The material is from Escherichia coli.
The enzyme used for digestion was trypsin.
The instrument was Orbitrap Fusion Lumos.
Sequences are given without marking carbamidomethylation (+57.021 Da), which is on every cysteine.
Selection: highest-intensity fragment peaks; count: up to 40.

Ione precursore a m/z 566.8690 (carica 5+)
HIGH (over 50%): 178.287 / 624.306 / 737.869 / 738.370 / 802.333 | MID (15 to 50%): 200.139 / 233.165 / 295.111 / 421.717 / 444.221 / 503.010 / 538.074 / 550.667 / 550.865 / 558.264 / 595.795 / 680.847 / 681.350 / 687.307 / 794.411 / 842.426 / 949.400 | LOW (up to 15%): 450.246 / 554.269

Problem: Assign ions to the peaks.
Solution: y12²⁺ at 624.306, b7 at 802.333, y14²⁺+i at 738.370, y14²⁺ at 737.869, y8 at 842.426, y15²⁺ at 794.411, b5 at 558.264, b4 at 444.221, y11²⁺ at 595.795, y13²⁺+i at 681.350, y8²⁺ at 421.717, y13²⁺ at 680.847, b8 at 949.400, internal FM(+15.99) at 295.111, b6 at 687.307, y4 at 450.246

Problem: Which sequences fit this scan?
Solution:
1. RGTENEDFM(+15.99)FLNLGPNHPSAHGAFR (99%)